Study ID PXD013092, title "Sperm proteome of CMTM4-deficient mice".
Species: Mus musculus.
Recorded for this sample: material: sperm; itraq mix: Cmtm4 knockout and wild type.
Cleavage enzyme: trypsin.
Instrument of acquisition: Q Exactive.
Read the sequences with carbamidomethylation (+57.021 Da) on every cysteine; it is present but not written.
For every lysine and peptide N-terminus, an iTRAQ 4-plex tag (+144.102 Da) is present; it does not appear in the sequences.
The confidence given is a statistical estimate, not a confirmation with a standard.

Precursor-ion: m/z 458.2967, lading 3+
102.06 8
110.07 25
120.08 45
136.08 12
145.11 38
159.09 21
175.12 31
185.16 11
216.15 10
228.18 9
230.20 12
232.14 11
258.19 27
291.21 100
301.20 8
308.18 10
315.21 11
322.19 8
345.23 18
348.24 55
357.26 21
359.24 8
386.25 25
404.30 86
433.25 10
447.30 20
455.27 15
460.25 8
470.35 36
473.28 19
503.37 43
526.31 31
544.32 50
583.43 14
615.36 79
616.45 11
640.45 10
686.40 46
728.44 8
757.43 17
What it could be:
* AVASAAAALVLK 99%
Formula: C57[13C]6H113N15[15N]2O16
Monoisotopic mass: 1371.8693 Da
Precursor mass error: -0.8 ppm
Share of listed intensity explained: 57%
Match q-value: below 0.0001
Order taken from the database: none
Peak assignments: cleaved tag (145.11), b1 (216.15), y1 (291.21), b2 (315.21), b3 (386.25), y2 (404.30), b4-H2O (455.27), b4 (473.28), y3 (503.37), b5-H2O (526.31), b5 (544.32), b6 (615.36), y4 (616.45), b7 (686.40), b8 (757.43)